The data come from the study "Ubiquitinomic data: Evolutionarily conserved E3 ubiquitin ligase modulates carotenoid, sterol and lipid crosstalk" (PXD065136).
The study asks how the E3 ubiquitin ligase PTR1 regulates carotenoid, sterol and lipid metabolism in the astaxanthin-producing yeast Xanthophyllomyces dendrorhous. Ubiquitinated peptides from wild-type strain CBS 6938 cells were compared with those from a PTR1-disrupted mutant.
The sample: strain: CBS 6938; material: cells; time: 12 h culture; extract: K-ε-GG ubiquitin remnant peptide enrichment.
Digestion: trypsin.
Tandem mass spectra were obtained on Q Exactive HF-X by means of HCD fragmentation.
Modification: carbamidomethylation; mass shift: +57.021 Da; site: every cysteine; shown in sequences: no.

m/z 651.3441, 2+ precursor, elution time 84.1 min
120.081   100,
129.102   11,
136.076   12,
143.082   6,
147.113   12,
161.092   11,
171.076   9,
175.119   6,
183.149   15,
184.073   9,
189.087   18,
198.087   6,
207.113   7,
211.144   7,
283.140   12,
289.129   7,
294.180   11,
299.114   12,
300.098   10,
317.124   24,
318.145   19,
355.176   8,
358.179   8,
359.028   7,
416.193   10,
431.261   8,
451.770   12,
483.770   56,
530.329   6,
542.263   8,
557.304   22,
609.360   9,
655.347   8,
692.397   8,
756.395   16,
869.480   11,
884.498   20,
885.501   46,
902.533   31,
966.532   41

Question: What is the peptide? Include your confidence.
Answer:
1) TSFPIM(ox)TTIFK: 99%

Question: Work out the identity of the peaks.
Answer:
- immonium F, 120.08
- y1-H2O, 129.10
- y1, 147.11
- a2, 161.09
- b2-H2O, 171.08
- int(PI-CO), 183.15
- b2, 189.09
- int(PI), 211.14
- y2, 294.18
- b3-H2O, 318.15
- int(PIM(ox)), 358.18
- y8-CH4SO(2+), 451.77
- y8(2+), 483.77
- y9(2+), 557.30
- y5, 609.36
- y6-CH4SO, 692.40
- y6, 756.40
- y7, 869.48
- y8-CH4SO, 902.53
- y8, 966.53

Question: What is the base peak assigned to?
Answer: What appears at m/z 120.081 is immonium F, namely the immonium ion of phenylalanine.

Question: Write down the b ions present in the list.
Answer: b2.

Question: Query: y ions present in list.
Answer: y1, y2, y5, y6, y7, y8 and y9.

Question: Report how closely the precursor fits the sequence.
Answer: The mass error is 0.0 ppm, as the calculated m/z is 651.3441.